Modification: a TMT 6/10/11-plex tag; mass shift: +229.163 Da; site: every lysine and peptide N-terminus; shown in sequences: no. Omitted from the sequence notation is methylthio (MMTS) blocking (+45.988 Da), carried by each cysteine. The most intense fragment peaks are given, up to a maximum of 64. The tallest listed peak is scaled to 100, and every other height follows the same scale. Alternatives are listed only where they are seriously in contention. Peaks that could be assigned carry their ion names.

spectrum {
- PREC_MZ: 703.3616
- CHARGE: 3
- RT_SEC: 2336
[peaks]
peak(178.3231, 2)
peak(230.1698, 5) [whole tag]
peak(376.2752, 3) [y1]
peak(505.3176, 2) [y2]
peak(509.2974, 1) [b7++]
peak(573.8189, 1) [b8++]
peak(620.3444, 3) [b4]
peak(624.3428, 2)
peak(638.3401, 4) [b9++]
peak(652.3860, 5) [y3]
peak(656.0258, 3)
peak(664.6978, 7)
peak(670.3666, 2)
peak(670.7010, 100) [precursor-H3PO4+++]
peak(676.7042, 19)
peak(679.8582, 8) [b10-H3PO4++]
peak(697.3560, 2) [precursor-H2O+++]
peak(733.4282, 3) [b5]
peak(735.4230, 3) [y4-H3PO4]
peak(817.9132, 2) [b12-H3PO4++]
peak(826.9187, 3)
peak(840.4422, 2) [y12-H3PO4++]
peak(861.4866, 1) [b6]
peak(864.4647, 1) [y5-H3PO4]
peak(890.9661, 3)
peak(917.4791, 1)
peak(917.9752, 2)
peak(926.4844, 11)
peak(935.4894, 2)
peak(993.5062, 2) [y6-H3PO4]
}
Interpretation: TTSTLQREET(+79.97)FEK (high)
Modifications: phosphorylation on T10; Molecular formula: C82[13C]8H149N20[15N]2O33P; Calculated mass: 2107.0604 Da; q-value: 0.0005; From protein: Myomesin-1 (Myom1, Q62234); Residues: 207-219; Taxon: Mus musculus; Observed mass: 2107.063 Da

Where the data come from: This sample is of Mus musculus origin. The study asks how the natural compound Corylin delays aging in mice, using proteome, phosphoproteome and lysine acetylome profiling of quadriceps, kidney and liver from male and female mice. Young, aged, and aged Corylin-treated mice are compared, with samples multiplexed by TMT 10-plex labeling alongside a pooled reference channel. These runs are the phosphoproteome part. The sample: strain: C57BL/6J; material: quadriceps muscle; extract: TiO2 phosphopeptide enrichment (acetyl-lysine flow-through); sex: female; mixed groups: young, aged, aged + Corylin, pooled reference. Peptides were produced with trypsin as the protease. Mass spectrometer: Orbitrap Fusion Lumos.